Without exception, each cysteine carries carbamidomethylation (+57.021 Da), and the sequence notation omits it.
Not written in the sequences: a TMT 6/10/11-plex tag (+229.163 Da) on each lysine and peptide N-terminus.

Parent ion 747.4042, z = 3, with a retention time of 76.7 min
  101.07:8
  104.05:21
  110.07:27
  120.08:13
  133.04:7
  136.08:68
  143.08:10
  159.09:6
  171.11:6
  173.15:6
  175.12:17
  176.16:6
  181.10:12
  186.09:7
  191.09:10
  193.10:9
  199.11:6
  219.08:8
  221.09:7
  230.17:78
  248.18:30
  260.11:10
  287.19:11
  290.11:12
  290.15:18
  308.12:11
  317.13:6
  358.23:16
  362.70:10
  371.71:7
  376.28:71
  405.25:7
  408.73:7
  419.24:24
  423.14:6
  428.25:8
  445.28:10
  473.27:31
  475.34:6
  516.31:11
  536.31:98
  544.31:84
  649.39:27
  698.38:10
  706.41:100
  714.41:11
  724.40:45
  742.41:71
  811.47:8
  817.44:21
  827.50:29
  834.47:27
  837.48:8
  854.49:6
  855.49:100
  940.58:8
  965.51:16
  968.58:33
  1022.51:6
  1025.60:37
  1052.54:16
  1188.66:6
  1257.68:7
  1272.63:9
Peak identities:
376.28: y1
536.31: y2
649.39: y3
706.41: y4
834.47: y5
965.51: y6
1052.54: y7
1272.63: y9
287.19: b1
473.27: b2
544.31: b3
742.41: b5
855.49: b6
968.58: b7
1025.60: b8
1188.66: b9
817.44: y5-NH3
724.40: b5-H2O
837.48: b6-H2O
1257.68: b10-H2O
445.28: a2
516.31: a3
714.41: a5
827.50: a6
940.58: a7
171.11: internal IG
181.10: internal PT-H2O
186.09: internal QG
191.09: internal SM-CO
193.10: internal GY-CO
199.11: internal PT
219.08: internal SM
221.09: internal GY
260.11: internal MQ
290.11: internal GYS-H2O
308.12: internal GYS
317.13: internal MQG
101.07: imm. Q
104.05: imm. M
133.04: imm. C(cam)
136.08: imm. Y
159.09: imm. W
230.17: whole tag
Proposed peptide: GWAPTLIGYSMQGLCK
Match confidence: high, 99%
Mods: only the fixed ones
Error: +0.4 ppm
Matched intensity: 83%
Protein match: Solute carrier family 25 member 3 (Slc25a3, Q8VEM8)
Residues: 117-132
Organism: Mus musculus
Neutral mass: 2239.191 Da

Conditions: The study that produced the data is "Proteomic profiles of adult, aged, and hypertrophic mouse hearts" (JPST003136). In terms of species, the sample is from Mus musculus. Recorded for this sample: strain: C57BL/6J; material: heart left ventricle. Protein digestion was performed with trypsin. Setup: Q Exactive, HCD.